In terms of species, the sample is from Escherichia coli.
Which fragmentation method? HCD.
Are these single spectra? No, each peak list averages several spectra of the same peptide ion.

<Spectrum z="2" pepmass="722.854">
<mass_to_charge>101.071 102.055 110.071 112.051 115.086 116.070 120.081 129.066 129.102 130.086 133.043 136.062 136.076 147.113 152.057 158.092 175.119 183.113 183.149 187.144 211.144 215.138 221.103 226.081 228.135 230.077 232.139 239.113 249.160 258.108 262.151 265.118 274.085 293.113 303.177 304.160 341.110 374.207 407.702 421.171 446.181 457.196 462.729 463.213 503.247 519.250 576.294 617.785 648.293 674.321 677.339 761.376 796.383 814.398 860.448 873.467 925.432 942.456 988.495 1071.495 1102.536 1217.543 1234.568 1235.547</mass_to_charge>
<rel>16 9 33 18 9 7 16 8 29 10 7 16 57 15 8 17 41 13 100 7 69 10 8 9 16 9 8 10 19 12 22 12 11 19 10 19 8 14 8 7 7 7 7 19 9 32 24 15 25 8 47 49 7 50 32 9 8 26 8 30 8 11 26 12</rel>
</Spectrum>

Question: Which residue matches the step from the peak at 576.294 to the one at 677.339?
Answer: The observed gap, 101.045, agrees with the residue mass of threonine (T), 101.048.

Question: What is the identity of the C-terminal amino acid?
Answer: That is arginine (R).

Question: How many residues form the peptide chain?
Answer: It contains 12 residues.

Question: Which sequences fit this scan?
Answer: PLYEQHTLC(cam)GAR
Confidence: firm, 99%

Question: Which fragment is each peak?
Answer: a2+ at 183.149 | b2+ at 211.144 | imm(Y) at 136.076 | y7+ at 814.398 | y6+ at 677.339 | y1+ at 175.119 | imm(H) at 110.071 | y9+ at 1071.495 | y8+ at 942.456 | y10+ at 1234.568 | y5+ at 576.294 | internal YE at 293.113 | y1-NH3+ at 158.092 | imm(Q) at 101.071 | y10++ at 617.785 | b3+ at 374.207 | internal YE-CO at 265.118 | internal EQ at 258.108 | y10-NH3+ at 1217.543 | internal TL at 215.138 | y3+ at 303.177 | internal HT at 239.113 | b4+ at 503.247 | imm(E) at 102.055 | internal GA at 129.066 | y11++ at 674.321 | y7++ at 407.702 | y8-NH3+ at 925.432 | internal HT-H2O at 221.103 | internal TL-CO at 187.144 | y4-NH3+ at 446.181 | y7-H2O+ at 796.383 | internal YEQ at 421.171 | y8-H2O++ at 462.729 | imm(C(cam)) at 133.043

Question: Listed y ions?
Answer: y1, y3, y5, y6, y7, y8, y9, y10 and y11.

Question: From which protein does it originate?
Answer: Aminomethyltransferase (gcvT, P27248), residues 6 to 17.

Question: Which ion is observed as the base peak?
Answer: m/z 183.149 is assigned as a2+, that is, the first 2 residues (PL), charge 1+, minus CO.